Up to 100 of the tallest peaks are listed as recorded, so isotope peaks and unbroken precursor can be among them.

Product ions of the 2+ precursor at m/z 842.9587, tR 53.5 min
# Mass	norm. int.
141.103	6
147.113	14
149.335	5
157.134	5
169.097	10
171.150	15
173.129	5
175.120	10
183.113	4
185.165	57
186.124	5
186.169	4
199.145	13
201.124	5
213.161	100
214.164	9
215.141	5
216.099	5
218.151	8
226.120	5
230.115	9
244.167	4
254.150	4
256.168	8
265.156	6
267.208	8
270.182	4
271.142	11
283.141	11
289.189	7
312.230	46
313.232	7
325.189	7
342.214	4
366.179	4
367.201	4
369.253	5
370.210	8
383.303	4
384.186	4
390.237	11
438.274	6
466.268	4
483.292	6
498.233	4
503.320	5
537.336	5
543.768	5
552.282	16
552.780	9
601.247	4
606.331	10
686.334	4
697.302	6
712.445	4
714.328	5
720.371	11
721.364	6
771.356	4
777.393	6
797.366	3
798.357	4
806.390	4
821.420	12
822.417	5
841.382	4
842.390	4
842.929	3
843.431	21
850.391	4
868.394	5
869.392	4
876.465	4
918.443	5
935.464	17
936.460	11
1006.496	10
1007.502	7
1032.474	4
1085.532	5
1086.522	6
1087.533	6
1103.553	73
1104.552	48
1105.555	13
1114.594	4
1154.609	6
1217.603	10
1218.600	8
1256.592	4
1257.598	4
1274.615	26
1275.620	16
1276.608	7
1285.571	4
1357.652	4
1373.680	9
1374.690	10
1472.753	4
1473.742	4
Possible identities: {"VIVVGNPANTNCLTAAK": "99%"}
Mods: none
Elemental formula: C72H125N21O23S
Matched intensity: 74%
Cleavages seen: 15 of 16
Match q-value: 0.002
Protein: Malate dehydrogenase (MDH1, A0A6J2FBK6)
Protein positions: 126-142
Protein's organism: Zalophus californianus
Measured neutral mass: 1683.903 Da
Identified fragments: 141.103 (internal-PA-CO); 147.113 (y1+); 169.097 (internal-PA); 171.150 (internal-VV-CO); 185.165 (a2+); 186.169 (a2+ iso1); 199.145 (internal-VV); 201.124 (y2-NH3+); 213.161 (b2+); 214.164 (b2+ iso1); 215.141 (internal-LT); 216.099 (internal-NT); 218.151 (y2+); 256.168 (internal-VVG); 271.142 (internal-VGN); 283.141 (internal-NPA); 289.189 (y3+); 312.230 (b3+); 313.232 (b3+ iso1); 369.253 (internal-IVVG); 370.210 (internal-VVGN); 384.186 (internal-PANT); 390.237 (y4+); 498.233 (internal-PANTN); 503.320 (y5+); 543.768 (y11-NH3++); 552.282 (y11++); 552.780 (y11++ iso1); 606.331 (y6+); 720.371 (y7+); 821.420 (y8+); 822.417 (y8+ iso1); 918.443 (y9-NH3+); 935.464 (y9+); 936.460 (y9+ iso1); 1006.496 (y10+); 1007.502 (y10+ iso1); 1085.532 (y11-H2O+); 1086.522 (y11-NH3+); 1087.533 (y11-NH3+ iso1); 1103.553 (y11+); 1104.552 (y11+ iso1); 1105.555 (y11+ iso2); 1217.603 (y12+); 1218.600 (y12+ iso1); 1274.615 (y13+); 1275.620 (y13+ iso1); 1373.680 (y14+); 1374.690 (y14+ iso1); 1472.753 (y15+)

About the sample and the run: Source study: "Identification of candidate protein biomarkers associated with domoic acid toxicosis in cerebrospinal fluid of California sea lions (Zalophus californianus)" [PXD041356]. The sample was prepared from Zalophus californianus. Recorded for this sample: material: cerebrospinal fluid; setting: stranded animals in rehabilitation, collected post-mortem. Protease for the digest: trypsin. Spectra were acquired on Orbitrap Fusion Lumos.